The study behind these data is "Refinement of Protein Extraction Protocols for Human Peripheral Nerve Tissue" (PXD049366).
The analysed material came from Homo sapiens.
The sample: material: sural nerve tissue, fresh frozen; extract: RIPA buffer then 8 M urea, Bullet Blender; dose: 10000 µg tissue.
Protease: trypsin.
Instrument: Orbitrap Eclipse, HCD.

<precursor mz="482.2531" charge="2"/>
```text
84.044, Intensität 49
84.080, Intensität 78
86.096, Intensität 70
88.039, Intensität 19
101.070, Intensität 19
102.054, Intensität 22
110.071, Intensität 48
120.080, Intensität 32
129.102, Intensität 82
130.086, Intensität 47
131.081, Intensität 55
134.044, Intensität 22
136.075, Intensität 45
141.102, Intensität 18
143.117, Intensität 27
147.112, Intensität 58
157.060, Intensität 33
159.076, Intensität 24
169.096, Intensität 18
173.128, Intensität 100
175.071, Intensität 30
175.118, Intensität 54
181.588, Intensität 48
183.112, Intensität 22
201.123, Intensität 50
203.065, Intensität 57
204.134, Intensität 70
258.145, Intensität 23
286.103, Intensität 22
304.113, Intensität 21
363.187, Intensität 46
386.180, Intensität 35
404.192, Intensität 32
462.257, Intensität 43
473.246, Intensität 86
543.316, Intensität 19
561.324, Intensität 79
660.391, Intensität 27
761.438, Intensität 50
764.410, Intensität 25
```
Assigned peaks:
147.112 y1
363.187 y3
462.257 y4
561.324 y5
660.391 y6
761.438 y7
203.065 b2
304.113 b3
129.102 y1-H2O
130.086 y1-NH3
258.145 y2-H2O
543.316 y5-H2O
286.103 b3-H2O
175.071 a2
473.246 precursor-H2O(2+)
84.044 immonium E-H2O
84.080 immonium K-NH3
88.039 immonium D
102.054 immonium E
Match: SDTVVVSEK [firm]
Modified residues: none; Chemical formula: C40H70N10O17; Theoretical neutral mass: 962.4920 Da; Bonds covered: 6 of 8; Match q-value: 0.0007; Organism: Homo sapiens; Precursor neutral mass: 962.492 Da; Cleavage: one end was not made by the enzyme